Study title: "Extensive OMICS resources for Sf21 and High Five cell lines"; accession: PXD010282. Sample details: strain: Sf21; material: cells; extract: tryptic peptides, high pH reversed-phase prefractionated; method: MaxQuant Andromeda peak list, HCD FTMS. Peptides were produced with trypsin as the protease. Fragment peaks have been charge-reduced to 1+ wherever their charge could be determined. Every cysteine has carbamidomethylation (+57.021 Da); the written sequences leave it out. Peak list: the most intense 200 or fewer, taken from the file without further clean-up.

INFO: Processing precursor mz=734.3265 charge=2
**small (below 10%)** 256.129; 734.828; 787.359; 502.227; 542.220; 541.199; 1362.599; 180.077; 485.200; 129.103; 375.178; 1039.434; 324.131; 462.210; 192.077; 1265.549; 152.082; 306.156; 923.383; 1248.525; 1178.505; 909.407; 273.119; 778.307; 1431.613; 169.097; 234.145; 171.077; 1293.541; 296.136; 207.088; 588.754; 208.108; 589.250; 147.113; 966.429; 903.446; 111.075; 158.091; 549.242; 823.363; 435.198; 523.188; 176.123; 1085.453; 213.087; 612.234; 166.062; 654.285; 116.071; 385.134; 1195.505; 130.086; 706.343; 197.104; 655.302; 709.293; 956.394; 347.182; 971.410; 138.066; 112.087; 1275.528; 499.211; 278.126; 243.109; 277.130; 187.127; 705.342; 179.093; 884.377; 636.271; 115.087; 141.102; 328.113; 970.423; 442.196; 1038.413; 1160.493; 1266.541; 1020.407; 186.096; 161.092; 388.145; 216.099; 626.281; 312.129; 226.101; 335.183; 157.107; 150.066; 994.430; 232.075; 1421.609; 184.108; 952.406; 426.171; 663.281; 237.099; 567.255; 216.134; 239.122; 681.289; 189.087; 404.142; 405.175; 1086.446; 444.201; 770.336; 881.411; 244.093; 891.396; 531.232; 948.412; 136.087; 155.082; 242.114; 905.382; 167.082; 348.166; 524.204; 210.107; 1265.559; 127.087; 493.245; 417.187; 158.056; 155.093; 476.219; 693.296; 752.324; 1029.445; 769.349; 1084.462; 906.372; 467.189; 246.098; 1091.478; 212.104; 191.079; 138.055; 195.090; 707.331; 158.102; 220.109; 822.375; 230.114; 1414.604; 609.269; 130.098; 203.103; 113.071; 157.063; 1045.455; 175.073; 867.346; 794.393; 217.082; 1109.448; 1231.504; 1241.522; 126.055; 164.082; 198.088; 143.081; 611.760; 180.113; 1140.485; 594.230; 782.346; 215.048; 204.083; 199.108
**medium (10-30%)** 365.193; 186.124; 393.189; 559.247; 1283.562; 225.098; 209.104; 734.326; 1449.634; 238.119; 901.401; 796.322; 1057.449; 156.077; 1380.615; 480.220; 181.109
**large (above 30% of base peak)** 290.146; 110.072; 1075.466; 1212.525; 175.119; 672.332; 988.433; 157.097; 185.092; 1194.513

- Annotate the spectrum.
  y1 +R = 175.12 | y2 +D = 290.15 | y3 +D = 405.18 | y4 +P = 502.23 | y5 +G = 559.25 | y6 +L = 672.33 | y7 +D = 787.36 | y8 +N = 901.40 | y9 +S = 988.43 | y10 +S = 1075.47 | y11 +H = 1212.53 | y12 +A = 1283.56 | y13 +P = 1380.62 | b2 +SP = 185.09 | b3 +A = 256.13 | b4 +H = 393.19 | b5 +S = 480.22 | b6 +S = 567.26 | b7 +N = 681.29 | b8 +D = 796.32 | b9 +L = 909.41 | b10 +G = 966.43 | b12 +PD = 1178.51 | b13 +D = 1293.54 | y1-H2O = 157.11 | y1-NH3 = 158.09 | y2-NH3 = 273.12 | y3-NH3 = 388.15 | y4-NH3 = 485.20 | y5-NH3 = 542.22 | y6-NH3 = 655.30 | y7-H2O = 769.35 | y7-NH3 = 770.34 | y8-NH3 = 884.38 | y8-H2O²⁺ = 442.20 | y9-H2O = 970.42 | y9-NH3 = 971.41 | y10-H2O = 1057.45 | y11-H2O = 1194.51 | y12-H2O = 1265.55 | y13-H2O = 1362.60 | b2-H2O = 167.08 | b3-H2O = 238.12 | b4-H2O = 375.18 | b5-H2O = 462.21 | b6-H2O = 549.24 | b7-H2O = 663.28 | b8-H2O = 778.31 | b9-H2O = 891.40 | b10-H2O = 948.41 | b12-H2O = 1160.49 | b13-H2O = 1275.53 | a2 = 157.10 | a4 = 365.19 | a9 = 881.41 | prec²⁺ = 734.33 | internal-GP-CO = 127.09 | internal-PA-CO = 141.10 | internal-GP = 155.08 | internal-SS-H2O = 157.06 | internal-PA = 169.10 | internal-SS = 175.07 | internal-AH-CO = 181.11 | internal-HS-CO = 197.10 | internal-HS-H2O = 207.09 | internal-AH = 209.10 | internal-PD = 213.09 | internal-HS = 225.10 | internal-AHS-H2O = 278.13 | internal-AHS = 296.14 | internal-PAH = 306.16 | internal-HSS = 312.13 | internal-PDD = 328.11 | internal-GPDD = 385.13 | internal-SSND = 404.14 | internal-HSSN = 426.17 | imm(H) = 110.07 | imm(R-NH3) = 112.09 | imm(H) M+1 = 111.08 | y1 M+1 = 176.12 | b2 M+1 = 186.10 | internal-AH M+1 = 210.11 | internal-HS M+1 = 226.10 | b3-H2O M+1 = 239.12 | prec²⁺ M+1 = 734.83

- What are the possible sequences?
  SPAHSSNDLGPDDR - 99%